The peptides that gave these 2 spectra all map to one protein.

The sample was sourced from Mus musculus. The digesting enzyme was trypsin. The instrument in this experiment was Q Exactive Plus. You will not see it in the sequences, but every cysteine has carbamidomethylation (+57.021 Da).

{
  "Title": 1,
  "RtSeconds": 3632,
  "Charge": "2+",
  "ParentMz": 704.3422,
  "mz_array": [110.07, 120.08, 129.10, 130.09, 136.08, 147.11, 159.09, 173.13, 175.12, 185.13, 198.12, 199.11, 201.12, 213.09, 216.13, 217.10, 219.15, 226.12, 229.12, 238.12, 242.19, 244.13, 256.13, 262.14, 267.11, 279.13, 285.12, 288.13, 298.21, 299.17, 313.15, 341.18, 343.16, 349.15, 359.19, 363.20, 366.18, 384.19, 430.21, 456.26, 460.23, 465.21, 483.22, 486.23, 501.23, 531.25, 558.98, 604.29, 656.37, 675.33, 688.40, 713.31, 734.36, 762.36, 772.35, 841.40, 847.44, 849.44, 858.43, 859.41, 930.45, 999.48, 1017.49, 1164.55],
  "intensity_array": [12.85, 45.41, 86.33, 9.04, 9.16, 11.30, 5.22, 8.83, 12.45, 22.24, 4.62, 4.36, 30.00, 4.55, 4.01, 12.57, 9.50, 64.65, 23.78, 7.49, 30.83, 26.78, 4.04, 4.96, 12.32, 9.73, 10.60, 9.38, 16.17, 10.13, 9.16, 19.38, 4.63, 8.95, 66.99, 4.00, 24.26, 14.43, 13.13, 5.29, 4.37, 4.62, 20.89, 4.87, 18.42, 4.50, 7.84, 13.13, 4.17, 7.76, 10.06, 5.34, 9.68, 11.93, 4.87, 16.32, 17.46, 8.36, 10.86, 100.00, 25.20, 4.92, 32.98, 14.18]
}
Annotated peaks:
147.11  y1+ +K
262.14  y2+ +N[Deamidated]
359.19  y3+ +P
460.23  y4+ +T
604.29  y6+ +SG
675.33  y7+ +A
762.36  y8+ +S
859.41  y9+ +P
430.21  y9++
930.45  y10+ +A
1017.49  y11+ +S
1164.55  y12+ +F
244.13  b3+ +GSV
129.10  y1-H2O+
130.09  y1-NH3+
341.18  y3-H2O+
841.40  y9-H2O+
999.48  y11-H2O+
226.12  b3-H2O+
531.25  b6-H2O+
216.13  a3+
199.11  int. TP
213.09  int. PN[Deamidated]
238.12  int. SAP-H2O
256.13  int. SAP
343.16  int. SAPS
501.23  int. PSASGT
120.08  F immonium
Candidate sequences:
* GSVFSAPSASGTPN[Deamidated]K | high, 99%

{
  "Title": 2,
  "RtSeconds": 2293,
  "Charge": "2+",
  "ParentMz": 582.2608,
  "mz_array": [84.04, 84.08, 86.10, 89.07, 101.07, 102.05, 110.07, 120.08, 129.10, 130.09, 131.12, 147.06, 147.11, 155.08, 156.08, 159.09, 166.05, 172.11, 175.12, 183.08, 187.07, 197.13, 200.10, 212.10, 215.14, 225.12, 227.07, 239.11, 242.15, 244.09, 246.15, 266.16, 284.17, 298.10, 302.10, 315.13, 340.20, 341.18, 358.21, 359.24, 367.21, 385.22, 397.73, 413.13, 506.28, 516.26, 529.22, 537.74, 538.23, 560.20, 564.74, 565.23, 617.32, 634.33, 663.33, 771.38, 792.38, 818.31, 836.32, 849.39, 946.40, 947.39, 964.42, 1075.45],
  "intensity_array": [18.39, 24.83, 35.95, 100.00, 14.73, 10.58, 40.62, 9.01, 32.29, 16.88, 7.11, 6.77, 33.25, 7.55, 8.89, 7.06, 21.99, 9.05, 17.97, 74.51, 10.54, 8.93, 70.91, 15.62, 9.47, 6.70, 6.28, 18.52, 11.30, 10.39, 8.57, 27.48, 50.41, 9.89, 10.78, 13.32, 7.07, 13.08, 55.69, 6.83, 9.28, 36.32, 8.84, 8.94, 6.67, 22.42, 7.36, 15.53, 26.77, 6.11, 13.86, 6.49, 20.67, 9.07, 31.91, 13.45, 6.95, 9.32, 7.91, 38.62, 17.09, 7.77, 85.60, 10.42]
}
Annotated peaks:
147.11  y1+ +K
284.17  y2+ +H
385.22  y3+ +T
516.26  y4+ +M
663.33  y5+ +F
849.39  y7+ +GE
964.42  y8+ +N[Deamidated]
200.10  b2+ +AQ
315.13  b3+ +N[Deamidated]
129.10  y1-H2O+
130.09  y1-NH3+
266.16  y2-H2O+
367.21  y3-H2O+
946.40  y8-H2O+
947.39  y8-NH3+
1075.45  y9-NH3+
537.74  y9-H2O++
538.23  y9-NH3++
183.08  b2-NH3+
298.10  b3-NH3+
172.11  a2+
187.07  int. GE
239.11  int. TH
244.09  int. QN[Deamidated]
302.10  int. N[Deamidated]GE
84.04  E-H2O immonium
84.08  K-NH3 immonium
101.07  Q immonium
102.05  E immonium
110.07  H immonium
120.08  F immonium
Candidate sequences:
* AQN[Deamidated]GEFMTHK | high, 99%

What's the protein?
Caldesmon 1 (Cald1, E9QA15).

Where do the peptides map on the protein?
AQNGEFMTHK (470-479), GSVFSAPSASGTPNK (694-708).

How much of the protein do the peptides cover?
25 of 768 residues; coverage 3%.